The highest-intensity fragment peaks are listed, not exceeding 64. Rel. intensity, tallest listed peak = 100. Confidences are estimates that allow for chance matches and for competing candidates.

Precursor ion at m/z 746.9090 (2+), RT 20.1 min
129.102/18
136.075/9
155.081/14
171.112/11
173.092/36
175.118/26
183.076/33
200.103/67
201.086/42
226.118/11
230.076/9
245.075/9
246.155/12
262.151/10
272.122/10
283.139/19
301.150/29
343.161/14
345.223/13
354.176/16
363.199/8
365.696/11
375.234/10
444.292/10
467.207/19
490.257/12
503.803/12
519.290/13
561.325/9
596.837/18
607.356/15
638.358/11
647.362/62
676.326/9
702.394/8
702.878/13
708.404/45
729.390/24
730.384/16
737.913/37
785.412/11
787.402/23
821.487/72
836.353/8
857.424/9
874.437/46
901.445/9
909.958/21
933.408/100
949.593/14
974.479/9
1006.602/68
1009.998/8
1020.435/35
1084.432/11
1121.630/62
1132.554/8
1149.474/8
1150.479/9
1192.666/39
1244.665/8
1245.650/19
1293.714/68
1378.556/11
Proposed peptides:
1. AQTADGKLTYVVAR [0.99]
PTMs: none
Chemical formula: C65H109N19O21
Precursor mass error: -0.7 ppm
Cleavages seen: 11 of 13
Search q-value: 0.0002
From protein: Golgi-associated plant pathogenesis-related protein 1 (GLIPR2, A0A2B4SD01)
Residues: 383-396
Order taken from the database: A1-Q2, G6-K7
Labelled peaks: 136.075 (Y immonium), 155.081 (internal TA-H2O), 173.092 (internal TA), 175.118 (y1), 183.076 (b2-NH3), 200.103 (b2), 246.155 (y2), 283.139 (b3-H2O), 301.150 (b3), 345.223 (y3), 354.176 (b4-H2O), 444.292 (y4), 503.803 (y9²⁺), 596.837 (y11²⁺), 607.356 (y5), 638.358 (y12-H2O²⁺), 647.362 (y12²⁺), 702.878 (y13-NH3²⁺), 708.404 (y6), 785.412 (b8), 821.487 (y7), 1006.602 (y9), 1121.630 (y10), 1192.666 (y11), 1293.714 (y12)
Likely also present: IGGDESPC[+57.0215]ADDISR (2+), giving 171.112 (b2), 262.151 (y2), 343.161 (b4), 375.234 (y3), 676.326 (y6), 836.353 (y7), 933.408 (y8), 1020.435 (y9), 1378.556 (y13)

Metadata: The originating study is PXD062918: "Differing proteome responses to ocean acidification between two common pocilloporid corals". The sample derives from Stylophora pistillata. The study asks how two pocilloporid corals, Stylophora pistillata and Pocillopora damicornis, adjust their proteomes to ocean acidification. Colonies were kept for about two months in seawater at control (~480 ppm), moderate (~940 ppm) or high (~2800 ppm) pCO2, and whole-body tissue was analysed by label-free quantitative proteomics with three or more replicates per species and treatment. The sample: material: whole body tissue; treatment: seawater pCO2 ~940 ppm; time: 62 days; medium: seawater at 28 C; method: Q Exactive HF, label-free. The proteins were cleaved with trypsin. Method used for fragmentation: HCD.